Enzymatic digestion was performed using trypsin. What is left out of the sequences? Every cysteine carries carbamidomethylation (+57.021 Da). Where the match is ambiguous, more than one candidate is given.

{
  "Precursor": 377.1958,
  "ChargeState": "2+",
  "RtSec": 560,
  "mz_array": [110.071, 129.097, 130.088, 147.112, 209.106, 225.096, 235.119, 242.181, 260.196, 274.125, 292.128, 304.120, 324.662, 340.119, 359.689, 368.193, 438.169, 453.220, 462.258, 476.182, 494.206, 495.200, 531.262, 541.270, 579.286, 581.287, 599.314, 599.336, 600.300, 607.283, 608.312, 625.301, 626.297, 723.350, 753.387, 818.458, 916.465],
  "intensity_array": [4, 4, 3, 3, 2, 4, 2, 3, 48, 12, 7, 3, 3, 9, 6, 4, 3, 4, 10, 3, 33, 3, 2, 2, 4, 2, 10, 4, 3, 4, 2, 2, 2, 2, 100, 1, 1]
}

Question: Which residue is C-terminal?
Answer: Lysine, symbol K.

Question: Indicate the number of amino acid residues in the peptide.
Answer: 7 residues.

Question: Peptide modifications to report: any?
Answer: No.

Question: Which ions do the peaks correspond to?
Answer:
m/z 110.071: immonium H
m/z 130.088: y1-NH3+
m/z 147.112: y1+
m/z 225.096: HS internal
m/z 235.119: PH internal
m/z 260.196: y2+
m/z 368.193: precursor-H2O++
m/z 462.258: y4+
m/z 579.286: a6+
m/z 599.314: y5+
m/z 607.283: b6+
m/z 753.387: precursor+

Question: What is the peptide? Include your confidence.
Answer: GPHSDLK
Assignment confidence: 95%
Close rivals: -

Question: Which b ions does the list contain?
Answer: b6.

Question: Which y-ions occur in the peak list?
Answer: y1, y2, y4 and y5.